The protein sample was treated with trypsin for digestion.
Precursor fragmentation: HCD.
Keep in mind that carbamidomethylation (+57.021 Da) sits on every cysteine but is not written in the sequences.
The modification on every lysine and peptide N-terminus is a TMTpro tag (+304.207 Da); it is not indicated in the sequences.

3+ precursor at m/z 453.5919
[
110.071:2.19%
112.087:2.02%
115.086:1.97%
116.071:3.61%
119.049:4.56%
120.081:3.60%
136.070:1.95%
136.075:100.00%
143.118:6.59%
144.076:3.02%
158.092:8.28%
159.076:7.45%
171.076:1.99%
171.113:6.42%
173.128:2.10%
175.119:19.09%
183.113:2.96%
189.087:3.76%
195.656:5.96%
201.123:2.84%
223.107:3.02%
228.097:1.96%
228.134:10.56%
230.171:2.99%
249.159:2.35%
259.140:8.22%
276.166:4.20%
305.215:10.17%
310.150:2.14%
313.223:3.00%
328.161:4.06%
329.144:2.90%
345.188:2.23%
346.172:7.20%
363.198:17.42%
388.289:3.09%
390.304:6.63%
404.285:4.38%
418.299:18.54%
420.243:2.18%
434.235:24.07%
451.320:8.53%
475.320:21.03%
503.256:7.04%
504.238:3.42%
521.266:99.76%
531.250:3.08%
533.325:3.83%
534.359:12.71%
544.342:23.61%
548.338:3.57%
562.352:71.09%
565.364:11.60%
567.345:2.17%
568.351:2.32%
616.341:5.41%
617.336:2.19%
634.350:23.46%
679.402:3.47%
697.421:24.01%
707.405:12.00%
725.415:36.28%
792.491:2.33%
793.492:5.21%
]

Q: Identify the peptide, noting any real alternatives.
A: IGSYLSASTR
Estimated confidence: high

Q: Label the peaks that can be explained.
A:
| m/z | ion |
|---|---|
| 175.119 | y1 +R |
| 276.166 | y2 +T |
| 363.198 | y3 +S |
| 434.235 | y4 +A |
| 521.266 | y5 +S |
| 634.350 | y6 +L |
| 418.299 | b1 +I |
| 475.320 | b2 +G |
| 562.352 | b3 +S |
| 725.415 | b4 +Y |
| 158.092 | y1-NH3 |
| 259.140 | y2-NH3 |
| 345.188 | y3-H2O |
| 346.172 | y3-NH3 |
| 503.256 | y5-H2O |
| 504.238 | y5-NH3 |
| 616.341 | y6-H2O |
| 544.342 | b3-H2O |
| 707.405 | b4-H2O |
| 390.304 | a1 |
| 534.359 | a3 |
| 697.421 | a4 |
| 159.076 | SA internal |
| 171.076 | ST-H2O internal |
| 173.128 | LS-CO internal |
| 183.113 | LS-H2O internal |
| 189.087 | ST internal |
| 201.123 | LS internal |
| 112.087 | imm R-NH3 |
| 136.075 | imm Y |
| 305.215 | intact tag |

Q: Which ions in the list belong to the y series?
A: y1, y2, y3, y4, y5 and y6.

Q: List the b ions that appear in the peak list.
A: b1, b2, b3 and b4.